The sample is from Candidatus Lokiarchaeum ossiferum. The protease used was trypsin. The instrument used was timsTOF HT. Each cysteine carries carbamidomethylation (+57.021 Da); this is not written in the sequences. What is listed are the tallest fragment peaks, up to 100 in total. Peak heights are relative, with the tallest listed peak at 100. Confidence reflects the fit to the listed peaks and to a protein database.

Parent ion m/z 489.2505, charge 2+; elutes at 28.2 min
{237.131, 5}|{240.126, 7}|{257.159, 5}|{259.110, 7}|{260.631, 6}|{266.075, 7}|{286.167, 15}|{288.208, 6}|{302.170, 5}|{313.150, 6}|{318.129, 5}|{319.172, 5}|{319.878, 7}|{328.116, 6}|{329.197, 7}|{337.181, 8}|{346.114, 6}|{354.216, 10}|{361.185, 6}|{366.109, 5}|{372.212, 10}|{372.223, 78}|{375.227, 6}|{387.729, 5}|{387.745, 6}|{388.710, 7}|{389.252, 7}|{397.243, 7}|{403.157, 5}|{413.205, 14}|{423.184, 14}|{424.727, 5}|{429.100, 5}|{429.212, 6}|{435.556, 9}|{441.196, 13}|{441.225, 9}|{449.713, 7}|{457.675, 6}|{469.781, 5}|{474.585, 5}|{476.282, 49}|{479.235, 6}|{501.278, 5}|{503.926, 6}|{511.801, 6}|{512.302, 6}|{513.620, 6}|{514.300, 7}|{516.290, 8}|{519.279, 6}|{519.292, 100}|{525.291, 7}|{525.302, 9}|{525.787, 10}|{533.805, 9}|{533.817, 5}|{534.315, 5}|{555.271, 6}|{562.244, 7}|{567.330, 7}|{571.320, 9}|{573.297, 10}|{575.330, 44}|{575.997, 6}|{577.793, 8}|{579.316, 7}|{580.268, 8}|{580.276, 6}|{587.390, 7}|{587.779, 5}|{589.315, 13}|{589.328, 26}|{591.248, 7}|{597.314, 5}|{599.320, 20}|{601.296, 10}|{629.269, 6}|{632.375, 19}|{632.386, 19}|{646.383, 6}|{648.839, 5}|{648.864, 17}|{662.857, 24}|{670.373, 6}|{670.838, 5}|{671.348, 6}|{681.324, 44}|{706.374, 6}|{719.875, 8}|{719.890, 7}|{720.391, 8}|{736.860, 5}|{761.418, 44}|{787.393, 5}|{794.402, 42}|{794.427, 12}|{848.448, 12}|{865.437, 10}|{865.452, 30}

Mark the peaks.
519.292,y4
372.223,y3
761.418,y6
632.375,y5
441.196,b4-H2O
848.448,y7
354.216,y3-H2O
328.116,b3-H2O
257.159,y2-H2O
318.129,a3
424.727,y7 2+
501.278,y4-H2O

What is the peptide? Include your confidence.
ESEIFPQK - 0.98

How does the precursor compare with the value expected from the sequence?
Theoretical m/z = 489.2506, thus error = -0.1 ppm.

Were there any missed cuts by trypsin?
There are none.

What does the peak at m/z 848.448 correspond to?
m/z 848.448 is identified as y7, representing the last 7 residues (SEIFPQK), charge 1+.

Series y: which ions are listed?
y3, y4, y5, y6 and y7.